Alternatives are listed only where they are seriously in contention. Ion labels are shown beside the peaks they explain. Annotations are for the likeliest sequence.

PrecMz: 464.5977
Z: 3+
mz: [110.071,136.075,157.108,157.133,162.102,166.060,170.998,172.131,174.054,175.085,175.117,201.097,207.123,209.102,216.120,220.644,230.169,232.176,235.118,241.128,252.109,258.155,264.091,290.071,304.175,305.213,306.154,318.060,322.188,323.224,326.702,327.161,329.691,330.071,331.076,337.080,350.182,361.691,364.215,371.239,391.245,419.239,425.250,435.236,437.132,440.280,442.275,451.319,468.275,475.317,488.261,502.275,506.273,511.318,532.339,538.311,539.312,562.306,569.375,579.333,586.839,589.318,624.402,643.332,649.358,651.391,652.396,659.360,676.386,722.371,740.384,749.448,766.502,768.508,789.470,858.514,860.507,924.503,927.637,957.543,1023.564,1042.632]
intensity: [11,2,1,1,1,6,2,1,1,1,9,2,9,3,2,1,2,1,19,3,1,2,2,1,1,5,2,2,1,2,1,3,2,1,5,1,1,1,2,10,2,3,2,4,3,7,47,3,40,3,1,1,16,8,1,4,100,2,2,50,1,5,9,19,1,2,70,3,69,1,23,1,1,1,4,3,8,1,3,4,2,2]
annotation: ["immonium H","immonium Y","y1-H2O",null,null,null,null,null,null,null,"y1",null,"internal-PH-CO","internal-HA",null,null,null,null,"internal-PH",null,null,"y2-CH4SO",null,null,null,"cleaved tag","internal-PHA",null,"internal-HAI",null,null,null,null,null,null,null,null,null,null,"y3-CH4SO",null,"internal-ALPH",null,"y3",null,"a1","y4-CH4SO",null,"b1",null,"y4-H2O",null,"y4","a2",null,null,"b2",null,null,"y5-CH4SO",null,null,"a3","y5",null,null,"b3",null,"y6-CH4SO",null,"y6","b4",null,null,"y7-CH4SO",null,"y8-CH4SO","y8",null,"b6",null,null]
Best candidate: (tmtpro)-YALPHAIM(ox)R (0.99)
Modified residues: a TMTpro tag on the N-terminus and oxidation on M8
Precursor error: -0.2 ppm
Explained intensity: 85%
Cleavages seen: 7 of 8
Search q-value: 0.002
Precursor neutral mass: 1390.771 Da
Residues the ladder does not order: I7-M8

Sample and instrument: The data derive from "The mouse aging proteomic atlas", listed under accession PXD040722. The sample material stems from Mus musculus. Recorded for this sample: strain: C57BL/6J; genotype: wild type; mixed in run: ages 6, 15, 24 and 30 months. Proteins were digested with trypsin. MS/MS acquired on Orbitrap Fusion Lumos.